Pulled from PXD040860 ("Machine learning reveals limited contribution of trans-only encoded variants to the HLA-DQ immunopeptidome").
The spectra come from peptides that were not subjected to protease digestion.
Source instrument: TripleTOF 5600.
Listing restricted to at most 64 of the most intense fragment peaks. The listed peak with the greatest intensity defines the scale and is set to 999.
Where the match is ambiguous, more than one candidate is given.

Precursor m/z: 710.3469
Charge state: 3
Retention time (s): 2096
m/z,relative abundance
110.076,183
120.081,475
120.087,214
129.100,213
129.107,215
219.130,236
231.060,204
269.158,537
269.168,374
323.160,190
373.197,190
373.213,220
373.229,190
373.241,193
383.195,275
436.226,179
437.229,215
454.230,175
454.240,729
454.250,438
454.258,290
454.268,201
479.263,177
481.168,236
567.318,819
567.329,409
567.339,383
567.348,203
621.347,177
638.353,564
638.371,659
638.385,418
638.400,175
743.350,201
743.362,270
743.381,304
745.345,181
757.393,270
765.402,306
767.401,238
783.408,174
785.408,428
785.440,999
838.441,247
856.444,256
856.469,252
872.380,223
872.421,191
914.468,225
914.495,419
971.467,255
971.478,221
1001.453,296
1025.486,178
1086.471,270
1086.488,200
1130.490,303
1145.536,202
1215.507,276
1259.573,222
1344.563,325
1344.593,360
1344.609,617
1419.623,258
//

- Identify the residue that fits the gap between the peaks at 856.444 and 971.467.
  The gap comes to 115.023. The residue that fits is aspartate (D), residue mass 115.027.

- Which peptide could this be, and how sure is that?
  DVDKDGLLDDEEFALANHL
P(correct): 99%

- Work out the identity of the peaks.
  785.440 = y7, 454.240 = y4, 638.371 = y6, 269.158 = y2, 120.081 = immonium F, 567.329 = y5, 1344.593 = b12, 743.362 = b7, 856.444 = b8, 971.467 = b9, 838.441 = b8-H2O, 914.468 = y8, 1086.488 = b10, 1025.486 = y9-H2O, 621.347 = y6-NH3

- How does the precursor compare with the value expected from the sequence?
  m/z (calc) = 710.3393; error = +10.7 ppm.

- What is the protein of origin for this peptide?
  EH domain-containing protein 1 (EHD1, Q9H4M9), residues 489 to 507.

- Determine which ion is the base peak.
  m/z 785.440 is due to y7, that is, the last 7 residues (FALANHL), charge 1+.

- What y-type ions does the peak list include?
  y2, y4, y5, y6, y7 and y8.